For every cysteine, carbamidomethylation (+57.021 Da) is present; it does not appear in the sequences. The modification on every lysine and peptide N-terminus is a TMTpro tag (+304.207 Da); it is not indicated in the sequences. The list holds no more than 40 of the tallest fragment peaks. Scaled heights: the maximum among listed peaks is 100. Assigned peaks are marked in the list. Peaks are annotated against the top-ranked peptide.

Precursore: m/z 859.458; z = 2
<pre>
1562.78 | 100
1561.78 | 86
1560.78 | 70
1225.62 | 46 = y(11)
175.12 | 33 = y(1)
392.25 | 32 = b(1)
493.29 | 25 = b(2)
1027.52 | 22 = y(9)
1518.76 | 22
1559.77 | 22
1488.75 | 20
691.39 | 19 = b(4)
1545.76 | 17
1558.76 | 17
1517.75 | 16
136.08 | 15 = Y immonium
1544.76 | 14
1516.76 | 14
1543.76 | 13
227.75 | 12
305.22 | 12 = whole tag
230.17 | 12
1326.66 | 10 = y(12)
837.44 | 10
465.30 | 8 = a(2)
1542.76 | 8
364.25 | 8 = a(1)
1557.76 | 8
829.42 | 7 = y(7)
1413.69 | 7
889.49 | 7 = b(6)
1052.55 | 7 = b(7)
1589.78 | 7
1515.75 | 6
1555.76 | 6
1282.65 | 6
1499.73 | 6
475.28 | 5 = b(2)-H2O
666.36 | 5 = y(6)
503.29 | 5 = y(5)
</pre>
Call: STPTPTYYGSLAR [0.99]
Modifications: only the fixed ones | Calculated mass: 1716.9007 Da | Share of listed intensity explained: 35% | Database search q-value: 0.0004 | Taxon: Homo sapiens | Neutral mass: 1716.901 Da | Stretches of unproven order: P3-T4, P5-T6, G9-A12

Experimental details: Derived from Homo sapiens. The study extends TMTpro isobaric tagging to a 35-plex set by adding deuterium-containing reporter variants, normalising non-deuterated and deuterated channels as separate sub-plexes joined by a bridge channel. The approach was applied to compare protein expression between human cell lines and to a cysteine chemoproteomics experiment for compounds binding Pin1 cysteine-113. Sample conditions: material: cells. Proteins were proteolysed with trypsin. Which fragmentation method? HCD.